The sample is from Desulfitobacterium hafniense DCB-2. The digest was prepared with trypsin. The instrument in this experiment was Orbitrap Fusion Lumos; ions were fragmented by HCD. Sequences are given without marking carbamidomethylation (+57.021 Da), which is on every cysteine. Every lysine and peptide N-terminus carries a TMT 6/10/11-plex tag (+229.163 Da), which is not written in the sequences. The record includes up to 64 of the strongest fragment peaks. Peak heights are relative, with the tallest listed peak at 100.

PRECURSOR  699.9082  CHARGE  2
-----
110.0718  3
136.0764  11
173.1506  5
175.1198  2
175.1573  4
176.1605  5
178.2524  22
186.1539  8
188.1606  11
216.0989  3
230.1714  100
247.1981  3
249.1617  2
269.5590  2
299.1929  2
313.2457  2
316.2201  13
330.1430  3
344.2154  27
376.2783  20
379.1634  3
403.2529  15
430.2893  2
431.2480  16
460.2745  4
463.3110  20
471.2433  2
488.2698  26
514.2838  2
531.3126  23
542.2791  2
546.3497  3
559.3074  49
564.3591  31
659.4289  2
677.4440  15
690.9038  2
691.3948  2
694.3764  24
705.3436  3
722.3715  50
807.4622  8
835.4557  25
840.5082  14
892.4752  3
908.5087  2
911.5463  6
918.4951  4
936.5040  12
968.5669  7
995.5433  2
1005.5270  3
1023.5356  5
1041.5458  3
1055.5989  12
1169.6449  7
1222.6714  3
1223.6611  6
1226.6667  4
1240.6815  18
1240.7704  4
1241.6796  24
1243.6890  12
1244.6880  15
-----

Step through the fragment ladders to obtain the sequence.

The precursor at m/z 699.9082, charge 2+, has a neutral mass of 1397.802 Da.

In the y series, reading runs from the C-terminus and begins at water plus a proton (19.018):
y1 376.2783: +357.2605 = K(+229.16)
y2 463.3110: +87.0327 = S
y3 564.3591: +101.0481 = T
y4 677.4440: +113.0849 = L/I
y5 840.5082: +163.0642 = Y
y6 911.5463: +71.0381 = A
y7 968.5669: +57.0206 = G
y8 1055.5989: +87.0320 = S
From the last y ion to the intact peptide (MH+): 343.21 = N with the terminal +229.16

b series (read from the N-terminus; start 1.007, a proton):
b1 344.2154: +343.2081 = N with the terminal +229.16
b2 431.2480: +87.0326 = S
b3 488.2698: +57.0218 = G
b4 559.3074: +71.0376 = A
b5 722.3715: +163.0641 = Y
b6 835.4557: +113.0842 = L/I
b7 936.5040: +101.0483 = T
b8 1023.5356: +87.0316 = S
What is left from the last b ion to MH+ less water: 357.26 = K(+229.16)

For the matched peptide, NSGAYLTSK, the calculated mass is 1397.792 Da. Note that the steps do not separate L from I.

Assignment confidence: 99%
What each peak is: 136.08 (imm. Y) | 216.10 (int SGA) | 230.17 (cleaved tag) | 316.22 (a1) | 344.22 (b1) | 376.28 (y1) | 379.16 (int SGAY) | 403.25 (a2) | 431.25 (b2) | 460.27 (a3) | 463.31 (y2) | 471.24 (b3-NH3) | 488.27 (b3) | 531.31 (a4) | 542.28 (b4-NH3) | 546.35 (y3-H2O) | 559.31 (b4) | 564.36 (y3) | 659.43 (y4-H2O) | 677.44 (y4) | 690.90 (precursor-H2O²⁺) | 691.39 (precursor-NH3²⁺) | 694.38 (a5) | 705.34 (b5-NH3) | 722.37 (b5) | 807.46 (a6) | 835.46 (b6) | 840.51 (y5) | 908.51 (a7) | 911.55 (y6) | 918.50 (b7-H2O) | 936.50 (b7) | 968.57 (y7) | 995.54 (a8) | 1005.53 (b8-H2O) | 1023.54 (b8) | 1055.60 (y8)